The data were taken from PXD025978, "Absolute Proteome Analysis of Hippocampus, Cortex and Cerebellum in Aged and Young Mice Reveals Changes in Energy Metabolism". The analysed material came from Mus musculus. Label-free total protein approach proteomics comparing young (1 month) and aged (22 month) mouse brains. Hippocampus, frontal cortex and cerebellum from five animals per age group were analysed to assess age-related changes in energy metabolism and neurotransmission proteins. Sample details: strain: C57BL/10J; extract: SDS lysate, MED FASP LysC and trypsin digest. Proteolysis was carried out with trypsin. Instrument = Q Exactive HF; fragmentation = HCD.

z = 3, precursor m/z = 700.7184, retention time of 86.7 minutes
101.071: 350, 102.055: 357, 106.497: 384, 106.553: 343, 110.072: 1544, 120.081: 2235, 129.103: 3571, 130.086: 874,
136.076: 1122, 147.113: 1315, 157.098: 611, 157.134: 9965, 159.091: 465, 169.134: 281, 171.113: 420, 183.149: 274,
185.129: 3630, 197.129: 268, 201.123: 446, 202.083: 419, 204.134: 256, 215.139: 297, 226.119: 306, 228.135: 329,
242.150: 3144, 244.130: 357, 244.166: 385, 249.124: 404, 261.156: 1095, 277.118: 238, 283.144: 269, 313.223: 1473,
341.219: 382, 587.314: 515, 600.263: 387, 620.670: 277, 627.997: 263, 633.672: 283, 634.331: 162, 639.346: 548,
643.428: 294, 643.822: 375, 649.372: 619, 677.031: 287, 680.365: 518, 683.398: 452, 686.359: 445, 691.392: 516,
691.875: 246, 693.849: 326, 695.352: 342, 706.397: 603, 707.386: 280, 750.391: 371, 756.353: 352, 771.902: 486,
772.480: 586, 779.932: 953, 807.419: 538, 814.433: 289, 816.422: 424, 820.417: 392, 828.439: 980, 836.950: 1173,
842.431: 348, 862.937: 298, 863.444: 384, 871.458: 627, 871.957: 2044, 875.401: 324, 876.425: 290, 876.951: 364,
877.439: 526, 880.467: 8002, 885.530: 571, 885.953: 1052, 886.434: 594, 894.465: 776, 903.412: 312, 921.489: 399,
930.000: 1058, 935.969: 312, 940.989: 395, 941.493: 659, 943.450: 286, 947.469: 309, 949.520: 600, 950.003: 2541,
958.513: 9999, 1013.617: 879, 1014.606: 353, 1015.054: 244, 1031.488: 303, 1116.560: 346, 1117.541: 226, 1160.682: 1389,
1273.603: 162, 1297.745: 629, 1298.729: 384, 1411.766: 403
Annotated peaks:
y1+ +K	147.113
y2+ +N	261.156
y4++ +LL	244.166
y5+ +R	643.428
y8+ +QIE	1013.617
y9+ +F	1160.682
y10+ +H	1297.745
y10++	649.372
y11++ +N	706.397
y12++ +F	779.932
y13++ +N	836.950
y14++ +S	880.467
y15++ +V	930.000
y16++ +G	958.513
y16+++	639.346
y17++ +L	1015.054
b2+ +AL	185.129
b3+ +G	242.150
b4+ +V	341.219
b14++	807.419
y1-H2O+	129.103
y1-NH3+	130.086
y2-NH3+	244.130
y13-NH3++	828.439
y14-H2O++	871.458
y14-NH3++	871.957
y15-NH3++	921.489
y16-NH3++	950.003
a2+	157.134
a4+	313.223
internal-GV	157.098
internal-LG	171.113
internal-SN	202.083
internal-LN	228.135
Imm-Q	101.071
Imm-E	102.055
Imm-H	110.072
Imm-F	120.081
Likeliest peptide: ALGVSNFNHFQIERLLNK
Posterior probability: 0.99
Modified residues: none | Elemental formula: C95H150N28O26 | Mass error: +2.7 ppm | Share of listed intensity explained: 73% | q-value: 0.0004 | Measured neutral mass: 2099.133 Da